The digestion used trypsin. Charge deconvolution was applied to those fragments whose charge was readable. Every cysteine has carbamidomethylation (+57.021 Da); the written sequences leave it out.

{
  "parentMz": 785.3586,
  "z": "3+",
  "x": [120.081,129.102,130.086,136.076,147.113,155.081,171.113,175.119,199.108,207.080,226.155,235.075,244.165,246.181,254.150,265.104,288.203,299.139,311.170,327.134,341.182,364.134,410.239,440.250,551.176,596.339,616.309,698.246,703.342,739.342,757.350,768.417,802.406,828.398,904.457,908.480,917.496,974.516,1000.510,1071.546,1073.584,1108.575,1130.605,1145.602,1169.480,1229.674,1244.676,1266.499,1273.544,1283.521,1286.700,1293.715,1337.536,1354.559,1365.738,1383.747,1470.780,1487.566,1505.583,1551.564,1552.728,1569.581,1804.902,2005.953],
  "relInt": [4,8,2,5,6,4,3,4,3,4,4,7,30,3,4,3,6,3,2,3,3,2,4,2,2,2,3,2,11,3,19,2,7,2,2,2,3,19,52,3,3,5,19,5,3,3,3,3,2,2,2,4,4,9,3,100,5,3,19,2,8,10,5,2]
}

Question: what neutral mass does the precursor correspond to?
First m/z − 1.00728, then × 3: 2353.054 Da.

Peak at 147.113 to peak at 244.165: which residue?
The match is proline (P): gap 97.052, residue mass 97.053.

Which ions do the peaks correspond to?
y1 = 147.113; y2 = 244.165; y5 = 616.309; y6 = 703.342; y7 = 802.406; y9 = 1000.510; y10 = 1071.546; y18 = 2005.953; b2 = 235.075; b5 = 551.176; b6 = 698.246; b10 = 1169.480; b11 = 1283.521; b12 = 1354.559; y1-H2O = 129.102; y1-NH3 = 130.086; y2-H2O = 226.155; y3-H2O = 341.182; b11-NH3 = 1266.499; b12-NH3 = 1337.536; a2 = 207.080; imm F = 120.081

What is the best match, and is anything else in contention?
M(+15.99)SNSDFKLDDNAPTVSWADPK - firm, 99%

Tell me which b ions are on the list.
b2, b5, b6, b10, b11 and b12.

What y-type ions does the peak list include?
y1, y2, y5, y6, y7, y9, y10 and y18.

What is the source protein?
Heterogeneous nuclear ribonucleoprotein R (LOC104245871, A0A1U7YM09, Nicotiana sylvestris), residues 259 to 279; it is shared, with other genes numbering 1.